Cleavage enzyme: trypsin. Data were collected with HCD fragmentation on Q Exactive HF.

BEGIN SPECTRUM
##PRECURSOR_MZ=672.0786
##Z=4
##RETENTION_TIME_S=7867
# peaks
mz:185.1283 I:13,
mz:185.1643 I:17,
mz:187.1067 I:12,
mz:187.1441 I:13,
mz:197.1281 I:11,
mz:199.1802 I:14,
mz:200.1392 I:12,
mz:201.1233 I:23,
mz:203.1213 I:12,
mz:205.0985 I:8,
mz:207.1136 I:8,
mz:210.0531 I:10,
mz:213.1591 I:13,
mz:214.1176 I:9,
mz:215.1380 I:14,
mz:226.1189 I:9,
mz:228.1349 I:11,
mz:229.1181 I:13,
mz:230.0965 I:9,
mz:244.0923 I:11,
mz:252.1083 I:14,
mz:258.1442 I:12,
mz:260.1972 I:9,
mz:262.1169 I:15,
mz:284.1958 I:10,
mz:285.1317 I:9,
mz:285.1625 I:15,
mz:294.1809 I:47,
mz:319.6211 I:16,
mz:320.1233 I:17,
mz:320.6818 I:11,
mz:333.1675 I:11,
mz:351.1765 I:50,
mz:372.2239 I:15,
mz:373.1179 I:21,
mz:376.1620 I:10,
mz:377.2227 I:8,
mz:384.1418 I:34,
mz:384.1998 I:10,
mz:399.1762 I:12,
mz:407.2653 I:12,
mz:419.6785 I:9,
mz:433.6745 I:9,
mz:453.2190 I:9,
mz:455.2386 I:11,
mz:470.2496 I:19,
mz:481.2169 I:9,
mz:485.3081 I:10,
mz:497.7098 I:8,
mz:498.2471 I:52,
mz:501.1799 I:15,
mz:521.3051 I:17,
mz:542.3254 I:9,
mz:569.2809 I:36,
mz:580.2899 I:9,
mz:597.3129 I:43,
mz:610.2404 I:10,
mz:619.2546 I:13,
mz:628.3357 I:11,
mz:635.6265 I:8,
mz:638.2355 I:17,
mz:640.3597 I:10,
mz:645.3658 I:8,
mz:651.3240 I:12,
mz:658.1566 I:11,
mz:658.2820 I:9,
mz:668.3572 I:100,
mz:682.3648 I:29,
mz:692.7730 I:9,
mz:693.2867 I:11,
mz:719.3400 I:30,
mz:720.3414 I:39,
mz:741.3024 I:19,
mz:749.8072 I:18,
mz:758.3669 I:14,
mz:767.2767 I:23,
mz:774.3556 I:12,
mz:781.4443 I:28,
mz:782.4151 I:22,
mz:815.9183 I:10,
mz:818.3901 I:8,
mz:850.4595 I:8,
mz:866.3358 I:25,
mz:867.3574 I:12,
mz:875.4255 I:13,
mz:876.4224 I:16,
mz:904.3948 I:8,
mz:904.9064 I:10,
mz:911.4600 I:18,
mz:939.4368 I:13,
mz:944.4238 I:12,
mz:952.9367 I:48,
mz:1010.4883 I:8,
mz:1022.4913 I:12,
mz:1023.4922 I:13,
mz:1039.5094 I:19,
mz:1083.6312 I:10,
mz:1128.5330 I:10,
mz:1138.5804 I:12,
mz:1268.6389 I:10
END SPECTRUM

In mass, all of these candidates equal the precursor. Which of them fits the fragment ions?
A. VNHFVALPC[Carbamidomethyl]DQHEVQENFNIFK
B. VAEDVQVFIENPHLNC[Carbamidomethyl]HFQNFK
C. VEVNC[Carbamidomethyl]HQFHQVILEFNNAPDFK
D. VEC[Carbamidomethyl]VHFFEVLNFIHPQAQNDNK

Option: A; peptide: VNHFVALPC[Carbamidomethyl]DQHEVQENFNIFK. Matches among the b and y ions: 17 for A, 2 for B, 2 for C and 1 for D.

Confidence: high
Fragment ions: 214.1176 (b2) | 284.1958 (internal VAL) | 294.1809 (y2) | 333.1675 (b3-H2O) | 351.1765 (b3) | 373.1179 (internal PC[Carbamidomethyl]D) | 376.1620 (internal NFN) | 384.1998 (internal HFV) | 399.1762 (internal NHF) | 407.2653 (y3) | 455.2386 (internal HFVA) | 470.2496 (a4) | 481.2169 (b4-NH3) | 498.2471 (b4) | 521.3051 (y4) | 580.2899 (b5-NH3) | 597.3129 (b5) | 635.6265 (y15+++) | 638.2355 (internal PC[Carbamidomethyl]DQH) | 640.3597 (a6) | 651.3240 (b6-NH3) | 668.3572 (b6) | 758.3669 (y12-NH3++) | 767.2767 (internal PC[Carbamidomethyl]DQHE) | 774.3556 (b13++) | 781.4443 (b7) | 782.4151 (y6) | 904.3948 (y14++) | 911.4600 (y7) | 944.4238 (y15-NH3++) | 952.9367 (y15++) | 1022.4913 (y8-NH3) | 1023.4922 (y8-NH3 M+1) | 1039.5094 (y8) | 1138.5804 (y9)